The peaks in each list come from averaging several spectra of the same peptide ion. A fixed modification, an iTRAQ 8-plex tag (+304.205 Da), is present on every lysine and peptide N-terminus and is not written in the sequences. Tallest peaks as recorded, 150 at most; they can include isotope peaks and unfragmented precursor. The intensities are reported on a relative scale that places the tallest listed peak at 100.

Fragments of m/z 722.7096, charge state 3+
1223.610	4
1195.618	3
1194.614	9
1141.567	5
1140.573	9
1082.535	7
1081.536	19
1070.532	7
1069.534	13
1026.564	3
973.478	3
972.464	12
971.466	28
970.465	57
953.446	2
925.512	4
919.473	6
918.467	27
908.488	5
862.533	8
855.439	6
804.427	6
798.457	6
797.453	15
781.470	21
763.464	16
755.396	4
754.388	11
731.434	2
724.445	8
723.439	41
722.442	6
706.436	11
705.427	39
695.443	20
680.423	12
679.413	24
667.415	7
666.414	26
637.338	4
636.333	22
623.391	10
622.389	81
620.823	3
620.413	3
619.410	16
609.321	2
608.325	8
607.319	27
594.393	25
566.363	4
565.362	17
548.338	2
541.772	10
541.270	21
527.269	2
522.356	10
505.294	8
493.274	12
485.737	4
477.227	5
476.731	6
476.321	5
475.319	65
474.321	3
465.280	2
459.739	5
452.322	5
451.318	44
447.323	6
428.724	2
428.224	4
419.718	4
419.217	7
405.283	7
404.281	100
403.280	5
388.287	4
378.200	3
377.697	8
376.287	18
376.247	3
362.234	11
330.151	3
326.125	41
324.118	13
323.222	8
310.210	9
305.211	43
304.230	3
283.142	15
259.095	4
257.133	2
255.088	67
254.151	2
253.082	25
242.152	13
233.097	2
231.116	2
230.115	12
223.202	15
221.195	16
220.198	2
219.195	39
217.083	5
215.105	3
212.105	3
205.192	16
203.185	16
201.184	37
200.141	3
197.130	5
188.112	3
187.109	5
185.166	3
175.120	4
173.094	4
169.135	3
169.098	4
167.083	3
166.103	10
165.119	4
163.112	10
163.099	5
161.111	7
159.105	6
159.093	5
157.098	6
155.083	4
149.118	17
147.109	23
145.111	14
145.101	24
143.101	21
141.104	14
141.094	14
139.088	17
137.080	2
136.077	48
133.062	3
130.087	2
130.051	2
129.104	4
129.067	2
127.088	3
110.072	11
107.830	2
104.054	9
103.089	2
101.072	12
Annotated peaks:
- y1 +K, 451.32
- y2 +N, 565.36
- y3 +T, 666.41
- y4 +M, 797.45
- y5 +Q, 925.51
- y6 +T, 1026.56
- b1 +G, 362.23
- b2 +M, 493.27
- b3 +N, 607.32
- b4 +F, 754.39
- b5 +T, 855.44
- b6 +D, 970.47
- b7 +V, 1069.53
- b8 +A, 1140.57
- y2-NH3, 548.34
- y5-NH3, 908.49
- b6-NH3, 953.45
- b9-H2O, 1223.61
- a2, 465.28
- Imm-Q, 101.07
- Imm-M, 104.05
- whole tag, 305.21
- y1 M+1, 452.32
- y2 M+1, 566.36
- b3 M+1, 608.33
- b3 M+2, 609.32
- y3 M+1, 667.42
- b4 M+1, 755.40
- y4 M+1, 798.46
- b6 M+1, 971.47
- b6 M+2, 972.46
- b6 M+3, 973.48
- b7 M+1, 1070.53
- b8 M+1, 1141.57
Interpretation: GMNFTDVATQMTNK (very high, 99%)
Modifications: only the fixed ones
Elemental formula: C78[13C]14H152N24[15N]2O29S2
Monoisotopic mass: 2165.1070 Da
Matched intensity: 23%
Bonds covered: 13 of 13

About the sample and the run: The sample is from Escherichia coli. The peptide ions were fragmented by HCD.